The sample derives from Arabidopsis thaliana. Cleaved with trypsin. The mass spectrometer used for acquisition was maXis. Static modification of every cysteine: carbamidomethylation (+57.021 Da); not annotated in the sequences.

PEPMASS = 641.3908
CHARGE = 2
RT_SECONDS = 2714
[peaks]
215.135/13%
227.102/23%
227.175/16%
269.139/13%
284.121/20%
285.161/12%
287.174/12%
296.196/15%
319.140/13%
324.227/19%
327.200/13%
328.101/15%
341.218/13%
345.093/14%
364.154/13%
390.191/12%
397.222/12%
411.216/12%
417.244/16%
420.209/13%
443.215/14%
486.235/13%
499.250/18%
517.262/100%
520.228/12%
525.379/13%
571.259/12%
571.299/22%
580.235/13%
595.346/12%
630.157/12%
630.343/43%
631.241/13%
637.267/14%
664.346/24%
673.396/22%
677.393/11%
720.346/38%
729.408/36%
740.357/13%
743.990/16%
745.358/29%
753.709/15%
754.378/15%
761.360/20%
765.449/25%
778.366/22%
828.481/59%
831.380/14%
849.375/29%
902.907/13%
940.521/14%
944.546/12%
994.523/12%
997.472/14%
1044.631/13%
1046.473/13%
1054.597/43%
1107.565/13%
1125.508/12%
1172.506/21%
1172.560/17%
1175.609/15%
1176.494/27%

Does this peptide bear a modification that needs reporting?
No, none.

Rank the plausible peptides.
LIVQVVLPEGSK
Probability: 99%

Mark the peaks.
227.18 b2, 284.12 internal PEG, 327.20 internal VQV, 341.22 internal IVQ, 420.21 y4, 499.25 y5-18, 517.26 y5, 630.34 y6, 729.41 y7, 828.48 y8

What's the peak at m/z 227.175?
The annotation at m/z 227.175 is b2, which stands for the first 2 residues (LI), charge 1+.

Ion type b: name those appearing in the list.
b2.